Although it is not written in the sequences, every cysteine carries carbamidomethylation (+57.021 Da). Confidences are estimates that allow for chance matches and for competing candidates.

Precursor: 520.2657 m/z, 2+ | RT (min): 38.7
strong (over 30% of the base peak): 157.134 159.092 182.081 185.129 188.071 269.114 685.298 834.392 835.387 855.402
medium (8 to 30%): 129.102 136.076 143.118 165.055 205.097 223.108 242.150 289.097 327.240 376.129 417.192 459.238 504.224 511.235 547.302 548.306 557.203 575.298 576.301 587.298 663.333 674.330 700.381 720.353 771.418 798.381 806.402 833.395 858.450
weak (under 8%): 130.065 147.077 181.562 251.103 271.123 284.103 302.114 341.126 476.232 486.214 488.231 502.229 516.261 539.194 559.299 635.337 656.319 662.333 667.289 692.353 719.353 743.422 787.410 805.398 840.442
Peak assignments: 136.076 [Y immonium], 157.134 [a2], 182.081 [y1], 185.129 [b2], 242.150 [b3], 251.103 [y2-H2O], 269.114 [y2], 289.097 [CGA internal], 376.129 [CGAS internal], 417.192 [KCGA internal], 459.238 [GIKC internal], 476.232 [y9-NH3^2+], 539.194 [y5-H2O], 557.203 [y5], 667.289 [y6-H2O], 685.298 [y6], 700.381 [b7], 743.422 [a8], 771.418 [b8], 798.381 [y7], 840.442 [b9-H2O], 855.402 [y8], 858.450 [b9]
Candidate peptides:
- ALGIKCGASY (confidence 99%)
Formula: C45H74N12O14S
Calculated mass: 1038.5168 Da
Error: +0.0 ppm
Backbone bonds with an ion: 7 of 9
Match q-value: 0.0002
Protein match: Thioredoxin reductase 2, mitochondrial (TXNRD2, Q9NNW7)
Observed mass: 1038.517 Da
Residues the ladder does not order: A1-L2, C6-G7
Apparently also in the isolation window: MRTSVSGNW, charge 2, m/z 519.25; its peaks: 205.097 [y1], 575.298 [b5], 662.333 [b6], 719.353 [b7], 833.395 [b8]

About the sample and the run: The sample comes from Homo sapiens. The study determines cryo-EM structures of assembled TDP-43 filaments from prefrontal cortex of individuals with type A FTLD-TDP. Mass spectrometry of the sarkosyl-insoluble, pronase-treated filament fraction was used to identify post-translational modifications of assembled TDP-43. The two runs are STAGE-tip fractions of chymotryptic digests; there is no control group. The peptides come from proteins digested with chymotrypsin. Mass spectrometer: Orbitrap Eclipse. Fragmentation method: HCD.